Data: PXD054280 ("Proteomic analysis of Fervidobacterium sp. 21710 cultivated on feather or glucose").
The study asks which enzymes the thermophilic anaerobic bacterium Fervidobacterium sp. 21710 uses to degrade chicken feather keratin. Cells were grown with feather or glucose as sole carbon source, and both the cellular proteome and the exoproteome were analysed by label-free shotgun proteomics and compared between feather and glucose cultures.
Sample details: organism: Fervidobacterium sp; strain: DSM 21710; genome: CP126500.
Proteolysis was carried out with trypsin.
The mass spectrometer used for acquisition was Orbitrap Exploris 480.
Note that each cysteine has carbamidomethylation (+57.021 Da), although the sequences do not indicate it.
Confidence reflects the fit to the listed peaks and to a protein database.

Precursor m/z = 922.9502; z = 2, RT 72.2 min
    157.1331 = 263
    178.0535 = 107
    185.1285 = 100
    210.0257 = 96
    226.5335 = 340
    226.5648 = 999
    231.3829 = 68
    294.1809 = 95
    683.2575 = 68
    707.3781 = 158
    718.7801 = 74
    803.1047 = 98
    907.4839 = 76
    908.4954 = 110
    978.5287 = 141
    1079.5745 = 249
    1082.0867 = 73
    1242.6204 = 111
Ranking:
1. AIDDTSYTATVGNIEFK | very likely
Chemical formula: C81H125N19O30 | Theoretical neutral mass: 1843.8840 Da | Precursor error: +1.0 ppm | Matched intensity: 37% | Protein match: Uncharacterized protein (JM64_05455, A0A172T3G0) | Location: 58-74 | Observed mass: 1843.886 Da
Explained peaks: 157.1331: a2 | 185.1285: b2 | 294.1809: y2 | 707.3781: y6 | 907.4839: y8 | 978.5287: y9 | 1079.5745: y10 | 1242.6204: y11